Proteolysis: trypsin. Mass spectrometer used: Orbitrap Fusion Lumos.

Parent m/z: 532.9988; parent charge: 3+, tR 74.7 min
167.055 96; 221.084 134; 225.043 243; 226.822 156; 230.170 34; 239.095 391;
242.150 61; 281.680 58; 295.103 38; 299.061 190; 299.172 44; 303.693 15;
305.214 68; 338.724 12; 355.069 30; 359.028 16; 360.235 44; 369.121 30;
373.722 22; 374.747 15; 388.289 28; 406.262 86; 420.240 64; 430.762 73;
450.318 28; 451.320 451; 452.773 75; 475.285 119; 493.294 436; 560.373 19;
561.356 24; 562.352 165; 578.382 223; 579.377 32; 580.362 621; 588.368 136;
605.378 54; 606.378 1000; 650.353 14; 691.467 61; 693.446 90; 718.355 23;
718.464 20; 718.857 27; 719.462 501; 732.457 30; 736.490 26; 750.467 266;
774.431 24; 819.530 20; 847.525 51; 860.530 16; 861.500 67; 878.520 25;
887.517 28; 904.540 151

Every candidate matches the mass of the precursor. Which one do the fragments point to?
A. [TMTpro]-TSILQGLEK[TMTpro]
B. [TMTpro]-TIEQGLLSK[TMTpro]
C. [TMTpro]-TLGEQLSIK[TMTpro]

Option A. The counts of b and y ions that match are 11 for A, 2 for B and 2 for C.

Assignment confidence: 99%
What each peak is:
LQ internal 242.150
y2-H2O 2+ 281.680
LQG internal 299.172
cleaved tag 305.214
b1 406.262
y5-H2O 2+ 430.762
y1 451.320
b2-H2O 475.285
b2 493.294
y2-H2O 562.352
a3 578.382
y2 580.362
b3-H2O 588.368
b3 606.378
a4 691.467
y3 693.446
b4 719.462
y4-H2O 732.457
y4 750.467
a5 819.530
b5 847.525
y5-NH3 861.500
y5 878.520
b6-NH3 887.517
b6 904.540